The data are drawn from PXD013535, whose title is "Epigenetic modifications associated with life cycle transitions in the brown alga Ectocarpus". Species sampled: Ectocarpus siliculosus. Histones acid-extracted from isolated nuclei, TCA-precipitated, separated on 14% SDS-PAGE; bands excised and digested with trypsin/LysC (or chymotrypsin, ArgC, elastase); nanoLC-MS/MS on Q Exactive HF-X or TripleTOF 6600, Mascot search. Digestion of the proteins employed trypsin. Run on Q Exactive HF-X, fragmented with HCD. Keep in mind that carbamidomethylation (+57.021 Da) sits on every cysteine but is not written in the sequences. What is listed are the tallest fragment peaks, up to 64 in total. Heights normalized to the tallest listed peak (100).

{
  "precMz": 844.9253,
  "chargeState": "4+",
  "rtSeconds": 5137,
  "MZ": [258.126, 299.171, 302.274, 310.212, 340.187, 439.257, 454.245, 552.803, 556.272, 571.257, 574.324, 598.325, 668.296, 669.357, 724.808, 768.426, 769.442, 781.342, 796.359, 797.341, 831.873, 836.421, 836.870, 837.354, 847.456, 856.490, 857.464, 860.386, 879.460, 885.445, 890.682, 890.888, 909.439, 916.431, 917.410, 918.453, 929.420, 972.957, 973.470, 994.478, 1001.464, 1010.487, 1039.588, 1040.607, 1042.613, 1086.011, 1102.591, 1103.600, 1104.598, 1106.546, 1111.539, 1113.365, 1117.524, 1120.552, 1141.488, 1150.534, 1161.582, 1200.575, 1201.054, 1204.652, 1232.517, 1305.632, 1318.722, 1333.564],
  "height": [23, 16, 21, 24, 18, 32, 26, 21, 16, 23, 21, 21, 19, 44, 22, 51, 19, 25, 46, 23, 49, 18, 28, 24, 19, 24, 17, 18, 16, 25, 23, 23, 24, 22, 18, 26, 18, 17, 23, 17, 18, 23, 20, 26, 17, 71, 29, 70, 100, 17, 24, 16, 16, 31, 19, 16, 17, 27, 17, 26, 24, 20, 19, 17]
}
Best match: AVQEAGLVPIVEPEILMDGDHNMATTAAVQEK
Chance of being right: 0.90
Close rivals: -
Modified residues: none; Chemical formula: C145H238N38O50S2; Monoisotopic mass: 3375.6690 Da; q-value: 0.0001; Protein match: Fructose-bisphosphate aldolase (FBA1, D7FNZ9); Protein positions: 212-243; Taxon: Ectocarpus siliculosus; Order taken from the database: A1-Q3, E4-G6, P9-V11, P13-E14, L16-A24, T25-A27, A28-K32
Labelled peaks:
299.17 → b3
556.27 → b6
574.32 → y5
669.36 → b7
768.43 → b8
847.46 → y8
916.43 → y17(2+)
972.96 → y18(2+)
1086.01 → y20(2+)
1150.53 → y21(2+)